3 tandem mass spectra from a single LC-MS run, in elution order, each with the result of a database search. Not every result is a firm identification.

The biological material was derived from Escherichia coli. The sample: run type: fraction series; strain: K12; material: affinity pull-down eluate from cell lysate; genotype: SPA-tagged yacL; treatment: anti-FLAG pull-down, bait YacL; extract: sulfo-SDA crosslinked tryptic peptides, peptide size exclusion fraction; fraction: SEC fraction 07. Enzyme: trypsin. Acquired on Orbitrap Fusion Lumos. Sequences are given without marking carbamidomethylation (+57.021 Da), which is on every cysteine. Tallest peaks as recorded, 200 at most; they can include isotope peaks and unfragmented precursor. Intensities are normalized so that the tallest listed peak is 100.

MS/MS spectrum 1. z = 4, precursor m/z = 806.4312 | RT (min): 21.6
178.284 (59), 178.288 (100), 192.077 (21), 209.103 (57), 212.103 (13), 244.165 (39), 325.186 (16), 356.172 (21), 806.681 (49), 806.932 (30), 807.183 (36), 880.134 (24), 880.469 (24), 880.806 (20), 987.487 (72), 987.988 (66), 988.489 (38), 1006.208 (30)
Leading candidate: AHFTKPNIVIKPNANSRPTGDTTGYLANPK - possible
Marked peaks: 987.487 is y19^2, 987.988 is y19^2 13C, 209.103 is b2, 244.165 is y2, 988.489 is y19^2 13C2, 880.469 is y25^3 13C, 880.134 is y25^3, 356.172 is b3, 880.806 is y25^3 13C2, 325.186 is internal PNI, 212.103 is internal PN

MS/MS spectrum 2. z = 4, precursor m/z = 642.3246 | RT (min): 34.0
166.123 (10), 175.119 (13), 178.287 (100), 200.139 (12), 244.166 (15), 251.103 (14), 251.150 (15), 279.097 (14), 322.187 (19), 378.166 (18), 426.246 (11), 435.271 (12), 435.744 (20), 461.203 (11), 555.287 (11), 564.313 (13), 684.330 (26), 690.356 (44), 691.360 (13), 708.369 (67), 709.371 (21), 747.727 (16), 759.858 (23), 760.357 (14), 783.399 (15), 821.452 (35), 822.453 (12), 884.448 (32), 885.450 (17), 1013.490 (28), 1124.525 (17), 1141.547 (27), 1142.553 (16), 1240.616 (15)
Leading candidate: LHALESGIQVDYVQETVEEHAAK - confident
Marked peaks: 708.369 is b7, 690.356 is b7-H2O, 821.452 is b8, 884.448 is y8, 1013.490 is y9, 1141.547 is y10, 684.330 is y6, 759.858 is y13^2, 709.371 is b7 13C, 322.187 is b3, 378.166 is internal VDY, 885.450 is y8 13C, 1124.525 is y10-NH3, 1142.553 is y10 13C, 783.399 is y7, 1240.616 is y11, 251.150 is b2, 760.357 is y13^2 13C, 279.097 is internal DY, 251.103 is internal DY-CO, 564.313 is b5, 691.360 is b7-H2O 13C, 822.453 is b8 13C, 435.271 is b4, 200.139 is y2-H2O, 555.287 is y5, 426.246 is y4

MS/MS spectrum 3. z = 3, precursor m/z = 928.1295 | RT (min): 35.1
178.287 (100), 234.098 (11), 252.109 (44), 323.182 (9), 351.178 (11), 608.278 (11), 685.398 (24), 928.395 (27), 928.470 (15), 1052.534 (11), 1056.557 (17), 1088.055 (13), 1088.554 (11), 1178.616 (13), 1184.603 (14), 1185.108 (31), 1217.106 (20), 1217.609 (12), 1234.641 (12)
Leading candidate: GGHVEQATFWTGLRPM[+15.9949]TPDGTPVVGR - possible
Marked peaks: 252.109 is b3, 685.398 is y7, 1178.616 is y12-CH4SO, 1088.055 is y20^2, 608.278 is b6, 351.178 is b4, 234.098 is b3-H2O, 1088.554 is y20^2 13C, 1052.534 is y19^2, 323.182 is a4